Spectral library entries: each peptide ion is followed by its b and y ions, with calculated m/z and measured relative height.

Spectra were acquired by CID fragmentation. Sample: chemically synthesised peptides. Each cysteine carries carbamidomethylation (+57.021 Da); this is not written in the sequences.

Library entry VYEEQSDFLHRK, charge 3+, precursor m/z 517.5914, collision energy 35
263.139(70) <b2>;
350.716(20) <y5^2>;
451.746(10) <y7^2>;
580.296(110) <y9^2>;
644.818(1000) <y10^2>;
726.349(290) <y11^2>

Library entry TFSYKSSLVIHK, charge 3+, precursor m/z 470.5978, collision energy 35
249.123(110) <b2>;
392.240(10) <y7^2>;
397.256(40) <y3>;
456.287(20) <y8^2>;
496.324(40) <y4>;
537.819(40) <y9^2>;
563.811(10) <b10^2>;
581.335(1000) <y10^2>;
632.340(30) <b11^2>;
654.869(60) <y11^2>;
783.472(20) <y7>;
914.462(10) <b8>

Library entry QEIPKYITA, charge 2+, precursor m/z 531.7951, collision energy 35
191.103(105) <y2>;
258.108(105) <b2>;
346.703(263) <y6^2>;
371.193(211) <b3>;
436.747(105) <b7^2>;
467.250(105) <y4>;
468.245(105) <b4>;
487.271(1000) <b8^2>;
692.398(790) <y6>;
805.482(105) <y7>;
872.488(53) <b7>

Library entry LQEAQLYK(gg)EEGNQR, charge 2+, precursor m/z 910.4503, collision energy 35
303.178(40) <y2>;
371.193(60) <b3>;
417.220(60) <y3>;
442.230(90) <b4>;
474.242(400) <y4>;
569.268(20) <y8^2>;
570.288(90) <b5>;
603.284(380) <y5>;
625.810(20) <y9^2>;
683.372(150) <b6>;
689.839(10) <y10^2>;
725.358(90) <y11^2>;
732.327(700) <y6>;
789.879(290) <y12^2>;
846.436(170) <b7>;
853.908(600) <y13^2>;
974.465(760) <y7>;
1088.573(220) <b8>;
1137.528(1000) <y8>;
1217.616(120) <b9>;
1250.612(530) <y9>;
1346.659(160) <b10>;
1378.671(240) <y10>;
1403.680(50) <b11>;
1449.708(160) <y11>;
1517.723(40) <b12>;
1578.751(100) <y12>;
1645.782(50) <b13>

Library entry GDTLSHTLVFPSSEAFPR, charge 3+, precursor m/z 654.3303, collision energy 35
272.172(60) <y2>;
413.209(20) <b8^2>;
419.240(130) <y3>;
445.722(1000) <y8^2>;
462.743(100) <b9^2>;
490.277(130) <y4>;
519.256(430) <y9^2>;
536.277(260) <b10^2>;
568.790(40) <y10^2>;
584.803(60) <b11^2>;
611.278(20) <b6>;
619.320(110) <y5>;
625.332(10) <y11^2>;
628.320(50) <b12^2>;
671.836(10) <b13^2>;
706.352(110) <y6>;
736.357(100) <b14^2>;
771.875(190) <b15^2>;
787.902(10) <y14^2>;
793.384(110) <y7>;
825.410(50) <b8>;
844.444(10) <y15^2>;
845.410(150) <b16^2>;
890.437(450) <y8>;
893.936(10) <b17^2>;
894.968(20) <y16^2>;
924.479(380) <b9>;
1037.505(60) <y9>;
1071.547(430) <b10>

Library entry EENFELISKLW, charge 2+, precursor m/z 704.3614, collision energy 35
205.097(100) <y1>;
259.092(20) <b2>;
318.181(370) <y2>;
446.276(180) <y3>;
518.297(50) <y8^2>;
520.204(100) <b4>;
533.308(600) <y4>;
545.774(260) <b9^2>;
575.319(80) <y9^2>;
602.316(270) <b10^2>;
646.392(300) <y5>;
649.246(40) <b5>;
759.476(130) <y6>;
762.330(70) <b6>;
875.415(160) <b7>;
888.519(190) <y7>;
962.447(170) <b8>;
1035.587(30) <y8>;
1090.542(560) <b9>;
1149.630(70) <y9>;
1203.626(1000) <b10>

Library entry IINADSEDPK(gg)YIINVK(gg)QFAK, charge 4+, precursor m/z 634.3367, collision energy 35
227.175(30) <b2>;
341.218(10) <b3>;
417.745(10) <y6^2>;
474.767(20) <y7^2>;
493.277(20) <y4>;
527.282(20) <b5>;
531.309(20) <y8^2>;
559.654(150) <y12^3>;
587.851(10) <y9^2>;
597.997(30) <y13^3>;
599.291(10) <b10^2>;
614.314(20) <b6>;
670.021(80) <y15^3>;
680.823(10) <b11^2>;
708.364(50) <y16^3>;
732.043(100) <y17^3>;
735.415(40) <y5>;
737.365(20) <b12^2>;
743.357(10) <b7>;
770.057(1000) <y18^3>;
807.752(130) <y19^3>;
834.483(10) <y6>;
838.978(30) <y12^2>;
858.384(30) <b8>;
896.491(30) <y13^2>;
948.526(20) <y7>;
1004.529(20) <y15^2>;
1061.610(40) <y8>

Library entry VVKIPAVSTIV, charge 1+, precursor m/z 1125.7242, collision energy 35
440.323(40) <b4>;
537.376(20) <b5>;
608.413(50) <b6>;
686.408(290) <y7>;
707.481(170) <b7>;
794.513(80) <b8>;
799.492(80) <y8>;
895.561(200) <b9>;
927.587(120) <y9>;
1008.645(1000) <b10>;
1026.656(20) <y10>